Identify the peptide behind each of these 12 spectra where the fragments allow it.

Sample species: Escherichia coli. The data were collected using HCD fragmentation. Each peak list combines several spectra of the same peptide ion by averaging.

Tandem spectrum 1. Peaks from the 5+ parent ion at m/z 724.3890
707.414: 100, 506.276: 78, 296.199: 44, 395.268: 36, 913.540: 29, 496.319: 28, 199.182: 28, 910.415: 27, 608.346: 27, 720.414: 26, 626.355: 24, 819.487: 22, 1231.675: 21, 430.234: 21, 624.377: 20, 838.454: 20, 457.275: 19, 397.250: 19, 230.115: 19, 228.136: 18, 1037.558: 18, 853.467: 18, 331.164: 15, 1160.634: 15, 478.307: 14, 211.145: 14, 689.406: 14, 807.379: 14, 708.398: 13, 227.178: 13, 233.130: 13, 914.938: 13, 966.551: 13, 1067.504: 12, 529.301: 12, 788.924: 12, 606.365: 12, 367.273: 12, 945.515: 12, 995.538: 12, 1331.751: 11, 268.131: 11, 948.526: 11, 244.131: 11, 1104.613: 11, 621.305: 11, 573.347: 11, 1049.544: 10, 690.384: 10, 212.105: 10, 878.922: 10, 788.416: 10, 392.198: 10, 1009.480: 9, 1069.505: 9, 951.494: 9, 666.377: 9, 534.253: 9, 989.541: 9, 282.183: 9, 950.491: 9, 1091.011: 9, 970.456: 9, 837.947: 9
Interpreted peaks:
- 853.467: y7
- 966.551: y8
- 1160.634: y10
- 1231.675: y11
- 788.416: y14++
- 837.947: y15++
- 1037.558: b29+++
- 788.924: y14++ M+1
Top candidate: LMN(deam)GGPRKISPFFVPSTIVNMVAGHLTIMYGLR
Probability correct: 50%
Next best: LMNGGPRKISPFFVPSTIVN(deam)MVAGHLTIMYGLR 10%; another sequence or form 40%

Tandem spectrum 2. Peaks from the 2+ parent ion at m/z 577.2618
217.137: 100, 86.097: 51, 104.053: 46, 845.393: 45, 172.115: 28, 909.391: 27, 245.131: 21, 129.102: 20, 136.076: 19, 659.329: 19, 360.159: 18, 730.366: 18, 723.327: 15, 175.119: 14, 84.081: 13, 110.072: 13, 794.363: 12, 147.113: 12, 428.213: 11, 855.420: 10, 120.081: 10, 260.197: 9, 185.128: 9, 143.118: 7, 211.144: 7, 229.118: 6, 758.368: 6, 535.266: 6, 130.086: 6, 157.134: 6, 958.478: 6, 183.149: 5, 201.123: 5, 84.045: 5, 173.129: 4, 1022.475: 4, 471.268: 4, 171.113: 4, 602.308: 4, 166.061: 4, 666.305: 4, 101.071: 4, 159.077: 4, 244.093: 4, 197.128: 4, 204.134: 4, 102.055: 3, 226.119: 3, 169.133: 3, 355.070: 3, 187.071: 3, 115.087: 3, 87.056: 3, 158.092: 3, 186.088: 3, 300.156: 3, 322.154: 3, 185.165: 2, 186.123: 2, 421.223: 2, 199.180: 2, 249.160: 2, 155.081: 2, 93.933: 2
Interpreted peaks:
- 175.119: y1
- 322.154: y2
- 421.223: y3
- 535.266: y4
- 666.305: y5
- 723.327: y6
- 794.363: y7
- 909.391: y8
- 1022.475: y9
- 245.131: b2
- 360.159: b3
- 158.092: y1-NH3
- 471.268: y4-CH4SO
- 602.308: y5-CH4SO
- 659.329: y6-CH4SO
- 730.366: y7-CH4SO
- 845.393: y8-CH4SO
- 958.478: y9-CH4SO
- 217.137: a2
- 159.077: internal-DA-CO
- 187.071: internal-DA
- 201.123: internal-LD-CO
- 229.118: internal-LD
- 244.093: internal-DAG
- 300.156: internal-LDA
- 86.097: imm(L/I)
- 87.056: imm(N)
- 104.053: imm(M)
Top candidate: MLDAGMNVM(ox)R
Probability correct: 99%
Explained intensity: 64%
Backbone bonds with an ion: 9 of 9

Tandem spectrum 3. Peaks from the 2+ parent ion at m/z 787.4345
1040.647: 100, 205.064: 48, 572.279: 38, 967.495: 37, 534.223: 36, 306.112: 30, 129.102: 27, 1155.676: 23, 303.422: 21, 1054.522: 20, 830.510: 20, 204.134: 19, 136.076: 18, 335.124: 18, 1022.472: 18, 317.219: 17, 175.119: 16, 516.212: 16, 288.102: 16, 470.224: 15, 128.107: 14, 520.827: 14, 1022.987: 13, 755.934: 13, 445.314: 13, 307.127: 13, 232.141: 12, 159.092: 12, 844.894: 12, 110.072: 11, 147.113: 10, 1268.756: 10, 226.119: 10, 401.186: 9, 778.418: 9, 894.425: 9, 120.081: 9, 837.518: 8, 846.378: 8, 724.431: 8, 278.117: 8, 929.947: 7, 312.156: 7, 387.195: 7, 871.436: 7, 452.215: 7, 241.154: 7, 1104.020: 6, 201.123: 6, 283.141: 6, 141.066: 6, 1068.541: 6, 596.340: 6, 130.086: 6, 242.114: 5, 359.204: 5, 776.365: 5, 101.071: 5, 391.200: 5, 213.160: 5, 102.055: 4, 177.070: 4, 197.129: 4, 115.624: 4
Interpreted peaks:
- 147.113: y1
- 204.134: y2
- 317.219: y3
- 445.314: y4
- 830.510: y8
- 1040.647: y10
- 520.827: y10++
- 1155.676: y11
- 1268.756: y12
- 205.064: b2
- 306.112: b3
- 534.223: b5
- 129.102: y1-H2O
- 130.086: y1-NH3
- 141.066: b2-CH4SO
- 242.114: b3-CH4SO
- 288.102: b3-H2O
- 401.186: b4-H2O
- 470.224: b5-CH4SO
- 516.212: b5-H2O
- 177.070: a2
- 278.117: a3
- 596.340: internal-PLGTNI
Top candidate: M(ox)GTLDPLGTNIKLGK
Probability correct: 99%
Explained intensity: 51%
Backbone bonds with an ion: 9 of 14

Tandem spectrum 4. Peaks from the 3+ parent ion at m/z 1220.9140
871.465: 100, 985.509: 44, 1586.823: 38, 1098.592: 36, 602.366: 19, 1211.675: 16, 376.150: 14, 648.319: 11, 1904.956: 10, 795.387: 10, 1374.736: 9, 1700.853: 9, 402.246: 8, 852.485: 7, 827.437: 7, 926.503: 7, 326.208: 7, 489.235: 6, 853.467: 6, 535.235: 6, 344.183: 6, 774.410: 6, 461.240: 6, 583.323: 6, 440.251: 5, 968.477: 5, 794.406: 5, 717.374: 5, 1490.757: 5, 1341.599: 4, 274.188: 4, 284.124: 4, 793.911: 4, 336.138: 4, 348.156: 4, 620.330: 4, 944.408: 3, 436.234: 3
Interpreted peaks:
- 274.188: y2
- 402.246: y3
- 602.366: y5
- 774.410: y7
- 871.465: y8
- 436.234: y8++
- 985.509: y9
- 1098.592: y10
- 1211.675: y11
- 1374.736: y12
- 1586.823: y14
- 793.911: y14++
- 1700.853: y15
- 1904.956: y17
- 336.138: b3
- 535.235: b5
- 648.319: b6
- 795.387: b7
- 968.477: y9-NH3
- 620.330: a6
- 376.150: internal-PDY
- 489.235: internal-PDYI
- 794.406: y14++ M+1
Top candidate: MFGAQLFN(deam)GTSADSGATVGFNPDYILNPGDSIQVR
Probability correct: 99%
Explained intensity: 82%
Backbone bonds with an ion: 16 of 34

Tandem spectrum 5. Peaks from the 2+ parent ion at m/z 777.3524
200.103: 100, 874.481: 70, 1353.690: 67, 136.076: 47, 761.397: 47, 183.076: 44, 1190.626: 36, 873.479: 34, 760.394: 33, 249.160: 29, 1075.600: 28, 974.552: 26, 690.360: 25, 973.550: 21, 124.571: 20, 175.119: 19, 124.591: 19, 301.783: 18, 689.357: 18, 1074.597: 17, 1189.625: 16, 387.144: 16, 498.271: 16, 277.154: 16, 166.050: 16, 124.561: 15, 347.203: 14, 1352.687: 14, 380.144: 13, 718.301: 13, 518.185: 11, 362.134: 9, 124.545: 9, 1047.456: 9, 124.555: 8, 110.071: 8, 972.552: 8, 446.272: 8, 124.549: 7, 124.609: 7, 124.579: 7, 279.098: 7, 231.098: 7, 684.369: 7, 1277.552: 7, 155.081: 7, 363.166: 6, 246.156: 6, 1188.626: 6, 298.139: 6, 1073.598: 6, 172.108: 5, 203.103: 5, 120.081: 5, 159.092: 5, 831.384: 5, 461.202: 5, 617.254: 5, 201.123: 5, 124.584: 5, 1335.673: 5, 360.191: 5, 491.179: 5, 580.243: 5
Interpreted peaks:
- 387.144: y3
- 518.185: y4
- 617.254: y5
- 718.301: y6
- 831.384: y7
- 1047.456: y9
- 1277.552: y11
- 277.154: b2
- 360.191: b3-H2O
- 249.160: a2
- 110.071: imm(H)
- 136.076: imm(Y)
Top candidate: LYTESEITVMHAC(cam)
Probability correct: 99%
Explained intensity: 16%
Backbone bonds with an ion: 7 of 12

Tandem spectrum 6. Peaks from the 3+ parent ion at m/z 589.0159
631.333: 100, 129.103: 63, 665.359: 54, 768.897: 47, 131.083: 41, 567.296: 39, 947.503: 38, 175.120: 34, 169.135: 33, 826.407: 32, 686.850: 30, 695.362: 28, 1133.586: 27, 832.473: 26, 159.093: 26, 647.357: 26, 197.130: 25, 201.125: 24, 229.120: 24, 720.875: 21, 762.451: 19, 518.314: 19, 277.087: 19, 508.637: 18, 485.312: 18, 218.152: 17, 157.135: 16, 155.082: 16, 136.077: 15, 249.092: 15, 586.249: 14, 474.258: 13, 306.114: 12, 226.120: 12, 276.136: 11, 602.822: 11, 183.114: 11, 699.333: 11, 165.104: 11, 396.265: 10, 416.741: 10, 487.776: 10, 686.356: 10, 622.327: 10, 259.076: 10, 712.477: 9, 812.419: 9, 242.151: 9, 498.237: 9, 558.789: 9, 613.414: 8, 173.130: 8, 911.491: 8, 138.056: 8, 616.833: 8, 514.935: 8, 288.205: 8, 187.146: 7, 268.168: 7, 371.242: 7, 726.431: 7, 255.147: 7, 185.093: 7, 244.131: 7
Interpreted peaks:
- 218.152: y2
- 726.431: y14++
- 201.125: b2
- 129.103: y1-H2O
- 183.114: b2-H2O
- 173.130: a2
Top candidate: LSLTGTIIVGRDIAHAK
Probability correct: 60%
Next best: another sequence or form 40%

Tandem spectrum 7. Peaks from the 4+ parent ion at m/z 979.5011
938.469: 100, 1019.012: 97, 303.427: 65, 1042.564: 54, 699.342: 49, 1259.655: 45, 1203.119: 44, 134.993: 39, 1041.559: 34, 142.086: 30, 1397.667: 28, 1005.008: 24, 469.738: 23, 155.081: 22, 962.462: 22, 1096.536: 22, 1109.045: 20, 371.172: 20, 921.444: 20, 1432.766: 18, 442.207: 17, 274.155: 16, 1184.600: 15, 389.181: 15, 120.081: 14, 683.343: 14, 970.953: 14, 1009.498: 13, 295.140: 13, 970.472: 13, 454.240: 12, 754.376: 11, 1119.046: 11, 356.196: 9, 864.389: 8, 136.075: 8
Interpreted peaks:
- 454.240: y4
- 683.343: y7
- 754.376: y8
- 938.469: y10
- 469.738: y10++
- 1009.498: y11
- 1096.536: y12
- 1397.667: y15
- 699.342: y15++
- 962.462: b17++
- 1019.012: b18++
- 1203.119: b22++
- 1259.655: b23++
- 921.444: y10-NH3
- 1109.045: b20-H2O++
- 155.081: internal-PG
- 389.181: internal-PGFS
- 120.081: imm(F)
- 136.075: imm(Y)
Top candidate: LYLNYLHVTQHNTPDGGIPTIGLPGFSAPSAGTAALNH
Probability correct: 90%
Explained intensity: 59%
Backbone bonds with an ion: 10 of 37

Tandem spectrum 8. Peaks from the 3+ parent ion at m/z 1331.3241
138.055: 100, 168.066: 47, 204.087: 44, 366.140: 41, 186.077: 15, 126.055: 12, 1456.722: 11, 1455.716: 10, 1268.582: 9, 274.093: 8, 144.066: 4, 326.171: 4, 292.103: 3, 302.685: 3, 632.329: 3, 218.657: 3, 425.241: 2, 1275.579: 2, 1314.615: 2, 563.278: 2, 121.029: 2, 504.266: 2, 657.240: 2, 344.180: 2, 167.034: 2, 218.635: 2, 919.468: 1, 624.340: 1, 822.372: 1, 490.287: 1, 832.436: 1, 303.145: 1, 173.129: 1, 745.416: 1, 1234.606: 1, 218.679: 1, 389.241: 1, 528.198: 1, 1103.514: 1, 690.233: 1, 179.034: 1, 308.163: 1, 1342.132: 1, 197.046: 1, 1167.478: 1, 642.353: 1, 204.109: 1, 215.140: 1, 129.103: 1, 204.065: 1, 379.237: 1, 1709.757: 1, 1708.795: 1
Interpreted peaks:
- 389.241: y3
- 504.266: y4
- 632.329: y5
- 745.416: y6
- 832.436: y7
- 919.468: y8
- 1234.606: y11
- 1708.795: y16
- 129.103: y1-H2O
- 308.163: y5-NH3++
- 425.241: b4-H2O
- 173.129: a2
Top candidate: LSEIN(deam)N(deam)N(deam)LQRIRELTVQASTGTNSDSDLSSIQDEIK
Probability correct: 15%
Next best: LSEIN(deam)N(deam)NLQRIRELTVQASTGTN(deam)SDSDLSSIQDEIK 15%; LSEINN(deam)N(deam)LQRIRELTVQASTGTN(deam)SDSDLSSIQDEIK 15%; LSEIN(deam)NN(deam)LQRIRELTVQASTGTN(deam)SDSDLSSIQDEIK 10%; another sequence or form 45%

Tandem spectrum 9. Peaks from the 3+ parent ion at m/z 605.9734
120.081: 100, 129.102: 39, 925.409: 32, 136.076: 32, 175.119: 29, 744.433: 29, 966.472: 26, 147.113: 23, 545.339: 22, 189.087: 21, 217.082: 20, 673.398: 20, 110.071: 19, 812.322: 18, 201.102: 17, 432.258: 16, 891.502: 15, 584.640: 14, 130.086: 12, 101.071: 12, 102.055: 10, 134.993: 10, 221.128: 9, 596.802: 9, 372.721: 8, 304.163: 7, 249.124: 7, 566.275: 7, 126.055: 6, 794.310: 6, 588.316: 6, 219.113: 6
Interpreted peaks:
- 175.119: y1
- 304.163: y2
- 432.258: y3
- 545.339: y4
- 673.398: y5
- 744.433: y6
- 372.721: y6++
- 891.502: y7
- 812.322: b6
- 925.409: b7
- 794.310: b6-H2O
- 584.640: parent-CH4SO+++
- 189.087: internal-ES-CO
- 217.082: internal-ES
- 219.113: internal-FA
- 101.071: imm(Q)
- 102.055: imm(E)
- 120.081: imm(F)
- 136.076: imm(Y)
Top candidate: M(ox)ERYESLFAQLKER
Probability correct: 99%
Explained intensity: 69%
Backbone bonds with an ion: 8 of 13

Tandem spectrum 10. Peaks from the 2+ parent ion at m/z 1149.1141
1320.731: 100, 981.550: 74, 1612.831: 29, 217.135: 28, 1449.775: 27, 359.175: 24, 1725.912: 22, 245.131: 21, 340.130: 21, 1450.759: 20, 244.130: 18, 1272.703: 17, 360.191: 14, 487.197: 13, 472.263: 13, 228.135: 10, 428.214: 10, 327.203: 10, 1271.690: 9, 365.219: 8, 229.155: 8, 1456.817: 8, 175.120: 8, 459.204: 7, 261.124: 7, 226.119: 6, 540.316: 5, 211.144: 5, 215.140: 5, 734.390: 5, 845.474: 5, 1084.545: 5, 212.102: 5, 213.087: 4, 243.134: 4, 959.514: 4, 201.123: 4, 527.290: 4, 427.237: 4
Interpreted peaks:
- 175.120: y1
- 981.550: y9
- 1320.731: y12
- 1449.775: y13
- 1612.831: y14
- 245.131: b2
- 217.135: a2
- 211.144: internal-IP
- 212.102: internal-PN
- 215.140: internal-EI-CO
- 228.135: internal-NI
- 243.134: internal-EI
- 1450.759: y13 M+1
Top candidate: MLN(deam)IVLYEPEIPPNTGNIIR
Probability correct: 90%
Explained intensity: 57%
Backbone bonds with an ion: 6 of 19

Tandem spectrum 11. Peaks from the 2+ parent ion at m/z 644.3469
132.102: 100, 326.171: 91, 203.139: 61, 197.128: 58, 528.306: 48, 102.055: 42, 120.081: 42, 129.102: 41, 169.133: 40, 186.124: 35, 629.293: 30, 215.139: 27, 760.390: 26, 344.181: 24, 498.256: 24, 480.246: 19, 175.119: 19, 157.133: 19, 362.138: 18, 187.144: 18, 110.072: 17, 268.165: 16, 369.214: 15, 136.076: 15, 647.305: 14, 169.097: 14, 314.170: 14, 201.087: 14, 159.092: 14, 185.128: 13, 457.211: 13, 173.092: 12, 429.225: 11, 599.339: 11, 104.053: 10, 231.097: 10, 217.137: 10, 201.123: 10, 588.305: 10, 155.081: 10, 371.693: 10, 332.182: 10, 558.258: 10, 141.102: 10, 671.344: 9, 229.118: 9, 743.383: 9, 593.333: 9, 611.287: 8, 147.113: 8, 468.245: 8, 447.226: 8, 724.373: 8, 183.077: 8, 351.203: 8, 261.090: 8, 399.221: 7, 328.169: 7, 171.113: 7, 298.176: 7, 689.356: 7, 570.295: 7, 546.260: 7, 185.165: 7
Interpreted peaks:
- 132.102: y1
- 203.139: y2
- 332.182: y3
- 528.306: y5
- 599.339: y6
- 215.139: b2
- 344.181: b3
- 588.305: b5
- 689.356: b6
- 760.390: b7
- 185.128: y2-H2O
- 314.170: y3-H2O
- 197.128: b2-H2O
- 326.171: b3-H2O
- 457.211: b4-H2O
- 570.295: b5-H2O
- 671.344: b6-H2O
- 187.144: a2
- 141.102: internal-AP-CO
- 155.081: internal-TA-H2O
- 169.097: internal-AP
- 173.092: internal-TA
- 183.077: internal-EA-H2O
- 201.087: internal-EA
- 201.123: internal-VE-CO
- 229.118: internal-VE
- 231.097: internal-TE
- 261.090: internal-EM
- 268.165: internal-APV
- 362.138: internal-TEM
- 369.214: internal-TAPV
- 102.055: imm(E)
- 104.053: imm(M)
Top candidate: LTEMITAPVEAL
Probability correct: 99%
Explained intensity: 61%
Backbone bonds with an ion: 8 of 11

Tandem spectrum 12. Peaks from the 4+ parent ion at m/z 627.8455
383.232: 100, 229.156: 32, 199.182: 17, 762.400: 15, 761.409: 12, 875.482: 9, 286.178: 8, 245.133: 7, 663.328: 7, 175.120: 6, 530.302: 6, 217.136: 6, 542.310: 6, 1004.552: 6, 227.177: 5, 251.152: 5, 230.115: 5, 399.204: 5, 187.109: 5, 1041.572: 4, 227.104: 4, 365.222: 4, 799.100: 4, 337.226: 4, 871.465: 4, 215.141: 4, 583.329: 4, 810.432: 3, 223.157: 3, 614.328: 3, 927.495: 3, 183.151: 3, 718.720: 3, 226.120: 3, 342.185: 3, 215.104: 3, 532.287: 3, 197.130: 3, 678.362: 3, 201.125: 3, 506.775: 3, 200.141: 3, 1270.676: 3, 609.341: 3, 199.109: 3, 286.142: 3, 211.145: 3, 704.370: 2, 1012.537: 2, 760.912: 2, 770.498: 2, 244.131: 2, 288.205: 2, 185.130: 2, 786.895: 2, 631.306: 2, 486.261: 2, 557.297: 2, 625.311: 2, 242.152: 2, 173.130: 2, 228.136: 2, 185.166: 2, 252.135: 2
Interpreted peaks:
- 175.120: y1
- 532.287: y5
- 663.328: y6
- 762.400: y7
- 875.482: y8
- 1012.537: y9
- 506.775: y9++
- 557.297: y10++
- 678.362: y12++
- 718.720: y19+++
- 761.409: y20+++
- 799.100: y21+++
- 227.177: b2
- 337.226: b3-H2O
- 199.182: a2
Top candidate: LLQVLRDVTDIETHLVMSQAAR
Probability correct: 99%
Explained intensity: 24%
Backbone bonds with an ion: 11 of 21